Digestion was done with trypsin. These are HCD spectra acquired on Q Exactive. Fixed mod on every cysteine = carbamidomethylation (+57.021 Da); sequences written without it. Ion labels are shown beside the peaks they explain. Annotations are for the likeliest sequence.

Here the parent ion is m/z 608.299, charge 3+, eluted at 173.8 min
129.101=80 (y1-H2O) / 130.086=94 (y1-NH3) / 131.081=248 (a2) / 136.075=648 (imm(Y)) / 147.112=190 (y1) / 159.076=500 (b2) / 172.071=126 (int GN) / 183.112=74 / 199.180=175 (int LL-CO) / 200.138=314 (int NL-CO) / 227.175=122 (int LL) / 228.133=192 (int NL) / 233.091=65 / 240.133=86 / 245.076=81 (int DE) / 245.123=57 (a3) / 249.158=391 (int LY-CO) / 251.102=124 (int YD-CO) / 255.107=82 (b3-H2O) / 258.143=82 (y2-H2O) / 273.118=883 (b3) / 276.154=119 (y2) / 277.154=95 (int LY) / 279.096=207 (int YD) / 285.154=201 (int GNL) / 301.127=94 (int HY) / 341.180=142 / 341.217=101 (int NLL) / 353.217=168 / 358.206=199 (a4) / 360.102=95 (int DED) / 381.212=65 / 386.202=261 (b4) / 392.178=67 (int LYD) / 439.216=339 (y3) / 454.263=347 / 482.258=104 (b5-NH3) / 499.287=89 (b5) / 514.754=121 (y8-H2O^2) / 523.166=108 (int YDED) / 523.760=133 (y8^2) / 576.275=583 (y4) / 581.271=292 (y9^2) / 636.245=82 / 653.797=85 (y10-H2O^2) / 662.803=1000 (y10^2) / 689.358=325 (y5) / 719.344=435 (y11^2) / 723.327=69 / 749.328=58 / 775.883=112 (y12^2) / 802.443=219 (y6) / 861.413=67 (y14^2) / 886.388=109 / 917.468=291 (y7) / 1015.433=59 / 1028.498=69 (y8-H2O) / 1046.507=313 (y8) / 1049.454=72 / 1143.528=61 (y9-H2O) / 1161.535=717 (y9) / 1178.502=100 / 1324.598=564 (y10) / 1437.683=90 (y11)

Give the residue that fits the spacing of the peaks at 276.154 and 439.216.
The separation is 163.062, consistent with tyrosine (Y) at residue mass 163.063.

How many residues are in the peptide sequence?
Residues: 15.

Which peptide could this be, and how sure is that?
#1 TGNLLYDEDLLHYEK: 99%

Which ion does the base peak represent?
Peak m/z 662.803 -> y10^2: the last 10 residues (YDEDLLHYEK), charge 2+.